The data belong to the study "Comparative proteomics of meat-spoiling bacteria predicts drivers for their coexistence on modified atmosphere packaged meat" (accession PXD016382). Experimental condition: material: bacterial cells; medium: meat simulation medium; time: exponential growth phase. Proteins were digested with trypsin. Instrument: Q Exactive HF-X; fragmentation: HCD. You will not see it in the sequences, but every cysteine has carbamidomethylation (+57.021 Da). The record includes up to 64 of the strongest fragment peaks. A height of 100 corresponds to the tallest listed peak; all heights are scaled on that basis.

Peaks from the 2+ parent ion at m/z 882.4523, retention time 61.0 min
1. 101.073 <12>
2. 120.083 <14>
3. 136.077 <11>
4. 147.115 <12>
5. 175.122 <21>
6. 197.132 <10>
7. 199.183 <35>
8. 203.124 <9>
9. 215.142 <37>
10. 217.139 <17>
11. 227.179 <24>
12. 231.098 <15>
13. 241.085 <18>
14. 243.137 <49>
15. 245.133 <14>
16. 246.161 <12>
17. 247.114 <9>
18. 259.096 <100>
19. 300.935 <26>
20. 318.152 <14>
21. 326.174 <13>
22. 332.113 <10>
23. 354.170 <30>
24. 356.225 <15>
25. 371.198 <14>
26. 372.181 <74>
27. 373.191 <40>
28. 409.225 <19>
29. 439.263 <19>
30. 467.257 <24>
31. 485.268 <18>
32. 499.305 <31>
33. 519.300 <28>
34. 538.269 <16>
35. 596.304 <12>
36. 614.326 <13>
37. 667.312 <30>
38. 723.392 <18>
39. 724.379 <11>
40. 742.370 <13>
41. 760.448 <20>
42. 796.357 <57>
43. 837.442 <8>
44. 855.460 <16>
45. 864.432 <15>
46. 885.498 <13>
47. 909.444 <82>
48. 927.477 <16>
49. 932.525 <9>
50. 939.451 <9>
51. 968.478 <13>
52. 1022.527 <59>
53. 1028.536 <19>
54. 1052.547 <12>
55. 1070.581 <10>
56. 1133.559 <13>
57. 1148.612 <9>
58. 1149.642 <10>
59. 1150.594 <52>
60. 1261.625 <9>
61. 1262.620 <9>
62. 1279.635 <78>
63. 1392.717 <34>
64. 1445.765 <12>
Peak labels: y1 (175.122); y2 (246.161); y3 (409.225); y4 (538.269); y5 (667.312); y6 (796.357); y7 (909.444); y8 (1022.527); y9 (1150.594); y10 (1279.635); y11 (1392.717); b2 (259.096); b3 (372.181); b4 (485.268); b6 (742.370); b7 (855.460); y9-17 (1133.559); y10-18 (1261.625); y10-17 (1262.620); b2-18 (241.085); b3-18 (354.170); b4-18 (467.257); b5-18 (596.304); b7-18 (837.442); a2 (231.098); II-28 internal (199.183); EI-28 internal (215.142); II internal (227.179); EI internal (243.137); EII internal (356.225); IEQ internal (371.198); Imm-Q (101.073); Imm-Y (136.077)
ID: EEIIEQLLEEEYAR (confidence 99%)
Error: +15.6 ppm
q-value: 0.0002
From protein: ATP-dependent helicase/nuclease subunit A (addA, A0A291KE63)
Protein positions: 158-171
Order not shown by the fragments: none